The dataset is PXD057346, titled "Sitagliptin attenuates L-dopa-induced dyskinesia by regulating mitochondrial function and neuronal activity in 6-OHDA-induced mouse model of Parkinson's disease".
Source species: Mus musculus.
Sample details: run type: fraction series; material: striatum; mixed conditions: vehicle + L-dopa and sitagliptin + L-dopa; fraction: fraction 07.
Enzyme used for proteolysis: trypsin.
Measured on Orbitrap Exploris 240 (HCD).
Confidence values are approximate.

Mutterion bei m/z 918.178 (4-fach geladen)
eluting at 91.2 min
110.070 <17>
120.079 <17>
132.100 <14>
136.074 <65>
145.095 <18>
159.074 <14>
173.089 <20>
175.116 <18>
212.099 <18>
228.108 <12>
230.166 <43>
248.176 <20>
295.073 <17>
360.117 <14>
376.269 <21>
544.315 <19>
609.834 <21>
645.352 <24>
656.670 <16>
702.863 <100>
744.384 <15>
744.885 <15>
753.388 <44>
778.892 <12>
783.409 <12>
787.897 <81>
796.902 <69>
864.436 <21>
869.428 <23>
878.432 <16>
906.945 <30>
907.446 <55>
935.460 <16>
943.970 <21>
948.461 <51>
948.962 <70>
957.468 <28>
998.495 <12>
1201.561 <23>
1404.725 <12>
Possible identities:
- (tmt)-LK(tmt)EEEMADTSYGTVGTDDLVM(ox)M(ox)ETTQTAL (90%)
Mods: a TMT 6/10/11-plex tag on the N-terminus, a TMT 6/10/11-plex tag on K2, oxidation on M21 and oxidation on M22 | Molecular formula: C148[13C]8H255N33[15N]2O59S3 | Theoretical neutral mass: 3668.7401 Da | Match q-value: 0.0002 | Source protein: Sodium/bile acid cotransporter 4 (Slc10a4, Q3UEZ8) | Residues the ladder does not order: L1-E5, V14-A28
Marked peaks: y1 = 132.100, Imm-Y = 136.074, int(TA-CO) = 145.095, int(GT) = 159.074, int(TA) = 173.089, whole tag = 230.166, int(M(ox)M(ox)) = 295.073, b5^2+ = 544.315, b6^2+ = 609.834, b7^2+ = 645.352, b8^2+ = 702.863, b9-H2O^2+ = 744.384, b9-H2O^2+ isotope = 744.885, b9^2+ = 753.388, b10-H2O^2+ = 787.897, b10^2+ = 796.902, b11-H2O^2+ = 869.428, b11^2+ = 878.432, b12^2+ = 906.945, b12^2+ isotope = 907.446, b13-H2O^2+ = 948.461, b13-H2O^2+ isotope = 948.962, b13^2+ = 957.468, b14-NH3^2+ = 998.495, b8 = 1404.725